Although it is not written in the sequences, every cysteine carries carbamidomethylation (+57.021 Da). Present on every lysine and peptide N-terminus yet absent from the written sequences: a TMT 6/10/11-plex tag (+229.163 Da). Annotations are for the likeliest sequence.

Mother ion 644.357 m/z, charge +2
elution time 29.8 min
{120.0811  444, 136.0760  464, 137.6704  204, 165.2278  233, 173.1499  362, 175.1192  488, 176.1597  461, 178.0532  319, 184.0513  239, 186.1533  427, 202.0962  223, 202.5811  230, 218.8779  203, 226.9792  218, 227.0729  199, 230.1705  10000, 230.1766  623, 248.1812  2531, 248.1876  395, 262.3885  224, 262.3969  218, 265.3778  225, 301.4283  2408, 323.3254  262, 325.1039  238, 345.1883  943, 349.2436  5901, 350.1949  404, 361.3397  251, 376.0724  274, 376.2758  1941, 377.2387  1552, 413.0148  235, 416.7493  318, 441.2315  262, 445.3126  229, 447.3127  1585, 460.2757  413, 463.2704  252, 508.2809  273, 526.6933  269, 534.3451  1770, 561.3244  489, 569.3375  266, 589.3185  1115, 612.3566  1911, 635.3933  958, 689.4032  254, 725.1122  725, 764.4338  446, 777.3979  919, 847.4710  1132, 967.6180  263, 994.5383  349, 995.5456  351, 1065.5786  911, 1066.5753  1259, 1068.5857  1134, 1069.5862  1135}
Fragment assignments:
376.2758 y1
447.3127 y2
534.3451 y3
635.3933 y4
764.4338 y5
377.2387 b1
847.4710 y6-CH4SO
460.2757 b2-CH4SO
589.3185 b3-CH4SO
777.3979 b5-CH4SO
349.2436 a1
612.3566 precursor-CH4SO++
120.0811 immonium F
230.1705 intact tag
Best match: FM(ox)ETSAK
Match confidence: 99%
Theoretical neutral mass: 1286.6946 Da; Explained intensity: 57%; Bonds covered: 6 of 6; Measured neutral mass: 1286.699 Da

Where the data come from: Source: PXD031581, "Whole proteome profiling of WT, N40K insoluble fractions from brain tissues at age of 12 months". Sample species: Mus musculus. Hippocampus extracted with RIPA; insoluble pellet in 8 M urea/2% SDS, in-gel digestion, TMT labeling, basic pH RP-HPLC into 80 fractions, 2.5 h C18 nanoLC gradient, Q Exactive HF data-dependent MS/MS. Sample conditions: run type: fraction series; material: hippocampus; time: 12 months of age; extract: RIPA-insoluble fraction (8 M urea, 2% SDS); tmt mix: wild type and N40K transgenic; fraction: 15. Proteins were digested with trypsin. Mass spectrometer Q Exactive HF, fragmentation HCD.